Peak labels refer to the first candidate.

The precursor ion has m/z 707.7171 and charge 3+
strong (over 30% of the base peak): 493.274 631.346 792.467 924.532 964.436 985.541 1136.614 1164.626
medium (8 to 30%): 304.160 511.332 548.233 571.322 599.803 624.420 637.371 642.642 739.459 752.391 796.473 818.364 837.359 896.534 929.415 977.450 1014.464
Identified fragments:
ion	m/z
y10	985.541
y10^2+	493.274
b5	511.332
b6 +I	624.420
b7 +D	739.459
b8 +G	796.473
b9 +Q	924.532
b11 +PD	1136.614
a9	896.534
Peptide candidates:
  RLVAAIDGQPDPGGPTVKDSK 0.90
Modifications: none
Mass error: +3.2 ppm

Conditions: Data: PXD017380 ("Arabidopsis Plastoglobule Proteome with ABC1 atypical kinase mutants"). The origin of the sample is Arabidopsis thaliana. Recorded for this sample: strain: Col-0; time: 2.5 weeks growth; medium: soil, 16 hour photoperiod. Enzyme used for proteolysis: trypsin. Acquisition was done on Q Exactive.